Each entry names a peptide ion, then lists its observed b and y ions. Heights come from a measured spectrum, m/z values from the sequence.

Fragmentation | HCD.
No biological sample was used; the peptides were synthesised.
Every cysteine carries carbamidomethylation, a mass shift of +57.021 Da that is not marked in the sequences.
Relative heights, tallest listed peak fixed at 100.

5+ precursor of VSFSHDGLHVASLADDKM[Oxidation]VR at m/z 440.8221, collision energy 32
175.119 35 "y1",
187.108 13 "b2",
274.187 17 "y2",
275.163 23 "y4 2+",
332.676 100 "y5 2+",
390.189 7 "y6 2+",
421.223 37 "y3",
425.708 18 "y7 2+",
453.235 23 "y12 3+",
482.250 19 "y8 2+",
490.733 28 "b9 2+",
525.766 20 "y9 2+",
549.318 20 "y4",
561.285 54 "y10 2+",
610.819 18 "y11 2+",
619.302 16 "b12 2+",
622.976 13 "y17 3+",
664.345 20 "y5",
779.372 25 "y6",
850.409 38 "y7",
980.458 8 "b9",
1121.562 12 "y10"

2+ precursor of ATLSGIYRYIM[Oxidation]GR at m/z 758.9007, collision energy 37
173.092 69 "b2",
175.119 100 "y1",
232.140 54 "y2",
286.176 9 "b3",
373.208 10 "b4",
430.230 20 "b5",
655.323 11 "y5",
706.377 25 "b7",
862.478 25 "b8",
1025.542 17 "b9",
1138.625 29 "b10"

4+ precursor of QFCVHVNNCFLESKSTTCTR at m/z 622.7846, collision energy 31
175.119 23 "y1",
427.213 9 "y7 2+",
436.197 6 "y3",
470.729 33 "y8 2+",
535.245 35 "y13 3+",
535.251 35 "y9 2+",
537.245 9 "y4",
591.793 57 "y10 2+",
606.282 9 "y15 3+",
638.293 26 "y5",
651.968 11 "y16 3+",
665.327 31 "y11 2+",
725.325 100 "y6",
738.335 27 "y18 3+",
745.342 10 "y12 2+",
787.358 7 "y19 3+",
802.364 10 "y13 2+",
853.420 18 "y7",
859.385 25 "y14 2+",
908.919 19 "y15 2+",
940.452 20 "y8",
1069.494 24 "y9"

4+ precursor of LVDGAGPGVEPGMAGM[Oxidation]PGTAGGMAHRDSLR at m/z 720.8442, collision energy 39
175.119 20 "y1",
213.160 5 "b2",
288.203 2 "y2",
328.187 2 "b3",
329.171 2 "y8 3+",
367.186 1 "y10 3+",
375.235 27 "y3",
385.208 2 "b4",
427.733 1 "y7 2+",
456.245 3 "b5",
475.905 3 "y14 3+",
490.262 5 "y4",
513.267 4 "b6",
521.764 2 "y9 2+",
550.275 10 "y10 2+",
585.793 10 "y11 2+",
636.317 9 "y12 2+",
662.642 2 "y20 3+",
664.828 20 "y13 2+",
667.341 6 "b8",
713.354 100 "y14 2+",
766.409 8 "b9",
786.872 2 "y15 2+",
815.383 6 "y16 2+",
850.901 4 "y17 2+",
895.452 6 "b10",
916.422 1 "y18 2+",
944.932 2 "y19 2+",
993.459 3 "y20 2+",
1049.526 6 "b12",
1099.542 1 "y10",
1180.567 1 "b13",
1251.604 2 "b14",
1308.625 1 "b15"

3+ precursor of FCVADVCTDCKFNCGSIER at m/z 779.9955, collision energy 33
175.119 46 "y1",
304.162 10 "y2",
308.106 100 "b2",
407.175 20 "b3",
561.299 26 "y5",
693.300 10 "y11 2+",
721.330 23 "y6",
823.840 34 "y13 2+",
835.373 46 "y7",
930.887 12 "y15 2+",
966.406 21 "y16 2+",
982.441 48 "y8",
1015.940 23 "y17 2+",
1110.536 14 "y9",
1270.567 20 "y10",
1385.594 13 "y11",
1486.641 14 "y12"

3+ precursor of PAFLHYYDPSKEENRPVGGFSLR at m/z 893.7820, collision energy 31
169.097 6 "b2",
175.119 7 "y1",
316.166 11 "b3",
429.250 2 "b4",
551.809 3 "y10 2+",
566.309 6 "b5",
616.331 2 "y11 2+",
729.372 4 "b6",
832.468 3 "y8",
836.942 47 "y15 2+",
892.435 2 "b7",
894.455 100 "y16 2+",
975.987 9 "y17 2+",
1007.462 6 "b8",
1057.519 15 "y18 2+",
1126.048 14 "y19 2+",
1182.590 3 "y20 2+"

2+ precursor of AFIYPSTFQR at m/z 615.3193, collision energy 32
175.119 4 "y1",
219.113 49 "b2",
303.178 1 "y2",
332.197 24 "b3",
368.193 21 "y6 2+",
449.725 5 "y7 2+",
450.246 3 "y3",
495.260 1 "b4",
551.294 3 "y4",
592.313 1 "b5",
638.326 9 "y5",
735.378 100 "y6",
898.442 37 "y7",
1011.526 13 "y8",
1158.594 1 "y9"